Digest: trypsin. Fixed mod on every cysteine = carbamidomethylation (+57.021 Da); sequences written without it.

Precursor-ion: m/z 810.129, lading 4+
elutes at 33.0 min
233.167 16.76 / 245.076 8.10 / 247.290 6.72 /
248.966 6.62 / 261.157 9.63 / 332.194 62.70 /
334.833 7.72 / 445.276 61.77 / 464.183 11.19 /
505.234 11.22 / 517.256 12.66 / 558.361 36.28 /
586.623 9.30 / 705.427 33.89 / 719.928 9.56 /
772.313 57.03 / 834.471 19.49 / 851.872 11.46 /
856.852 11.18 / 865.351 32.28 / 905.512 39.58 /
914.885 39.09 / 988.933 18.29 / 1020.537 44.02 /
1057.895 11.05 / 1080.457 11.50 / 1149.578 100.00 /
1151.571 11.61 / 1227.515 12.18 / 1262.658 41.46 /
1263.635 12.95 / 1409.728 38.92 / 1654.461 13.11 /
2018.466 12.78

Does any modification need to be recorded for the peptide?
No modification to report.

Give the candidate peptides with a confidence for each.
GGHTEHFQGEFSNDWVFLEDAEFILNAK, 99%

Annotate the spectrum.
y3 332.194 | y4 445.276 | y5 558.361 | y6 705.427 | y7 834.471 | y8 905.512 | y9 1020.537 | y10 1149.578 | y11 1262.658 | y12 1409.728 | b10 1080.457 | b11 1227.515 | b14++ 772.313 | b15++ 865.351 | b16++ 914.885 | FL-CO internal 233.167 | ED internal 245.076 | FL internal 261.157

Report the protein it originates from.
hydroxymethylpyrimidine kinase (thiD, A0A1V3B1T0, Helicobacter pylori), residues 178 to 205; the same sequence is also encoded elsewhere (other genes: 4).

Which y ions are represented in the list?
y3, y4, y5, y6, y7, y8, y9, y10, y11 and y12.

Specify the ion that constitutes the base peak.
m/z 1149.578 is labelled y10, which refers to the last 10 residues (EDAEFILNAK), charge 1+.

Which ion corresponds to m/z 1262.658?
Ion y11 is the peak at m/z 1262.658: the last 11 residues (LEDAEFILNAK), charge 1+.